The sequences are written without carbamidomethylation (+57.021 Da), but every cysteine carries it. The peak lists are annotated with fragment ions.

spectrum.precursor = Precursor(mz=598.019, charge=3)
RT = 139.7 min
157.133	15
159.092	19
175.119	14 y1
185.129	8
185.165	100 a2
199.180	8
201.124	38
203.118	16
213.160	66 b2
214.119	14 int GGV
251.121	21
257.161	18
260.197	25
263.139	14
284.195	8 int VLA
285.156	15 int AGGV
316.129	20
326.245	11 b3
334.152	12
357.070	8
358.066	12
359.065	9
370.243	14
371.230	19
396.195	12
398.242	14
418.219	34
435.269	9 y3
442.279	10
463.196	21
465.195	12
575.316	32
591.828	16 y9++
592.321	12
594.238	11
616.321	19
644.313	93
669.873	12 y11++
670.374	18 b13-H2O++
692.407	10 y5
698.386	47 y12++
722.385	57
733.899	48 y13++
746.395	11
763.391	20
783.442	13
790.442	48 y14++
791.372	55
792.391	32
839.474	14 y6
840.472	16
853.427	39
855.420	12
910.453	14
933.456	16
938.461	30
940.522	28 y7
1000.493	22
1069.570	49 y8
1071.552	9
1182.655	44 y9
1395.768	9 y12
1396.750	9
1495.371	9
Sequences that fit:
- IVLAGGVIETFKEFLR | almost certain
Formula: C85H138N20O22
Calculated monoisotopic mass: 1791.0295 Da
Share of listed intensity explained: 39%
Backbone bonds with an ion: 11 of 15
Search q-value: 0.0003
Precursor neutral mass: 1791.035 Da

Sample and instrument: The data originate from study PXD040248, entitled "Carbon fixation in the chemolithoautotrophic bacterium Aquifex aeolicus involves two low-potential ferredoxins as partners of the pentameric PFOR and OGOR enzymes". The sample originates from Aquifex aeolicus. Recorded for this sample: strain: VF5; material: cells; medium: SME mineral medium with H2/CO2 and thiosulfate; time: late exponential phase; extract: soluble fraction. Digest: trypsin. How were the spectra acquired? On Q Exactive, using HCD.